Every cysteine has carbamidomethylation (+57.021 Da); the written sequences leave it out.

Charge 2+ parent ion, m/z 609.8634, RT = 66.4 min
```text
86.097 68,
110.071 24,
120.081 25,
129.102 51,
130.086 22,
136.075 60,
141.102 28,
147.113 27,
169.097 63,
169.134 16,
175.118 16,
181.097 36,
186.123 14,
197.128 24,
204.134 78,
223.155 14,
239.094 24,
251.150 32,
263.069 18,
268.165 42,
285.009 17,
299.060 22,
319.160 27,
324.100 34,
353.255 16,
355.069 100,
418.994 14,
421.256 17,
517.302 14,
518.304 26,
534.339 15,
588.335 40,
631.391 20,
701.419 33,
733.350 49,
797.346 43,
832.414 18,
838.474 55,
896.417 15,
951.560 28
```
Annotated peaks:
y1+	147.113
y2+	204.134
y3+	319.160
y5+	517.302
y6+	588.335
y7+	701.419
y8+	838.474
y9+	951.560
b2+	169.097
b3+	268.165
b5+	518.304
b6+	631.391
y1-H2O+	129.102
y1-NH3+	130.086
y2-H2O+	186.123
a2+	141.102
PV-CO internal	169.134
PV internal	197.128
IH-CO internal	223.155
IH internal	251.150
HIAV internal	421.256
imm. L/I	86.097
imm. H	110.071
Ranking:
1) APVIHIAVVDGK (0.99)
Modified residues: none
Elemental formula: C56H95N15O15
Theoretical neutral mass: 1217.7132 Da
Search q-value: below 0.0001
Measured neutral mass: 1217.712 Da

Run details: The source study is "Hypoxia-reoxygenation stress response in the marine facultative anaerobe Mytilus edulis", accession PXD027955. The sample was taken from Mytilus edulis. Conditions of this sample: material: digestive gland mitochondria; extract: phosphoprotein enrichment; treatment: normoxic control. Digested with trypsin. What were the spectra measured on? Q Exactive.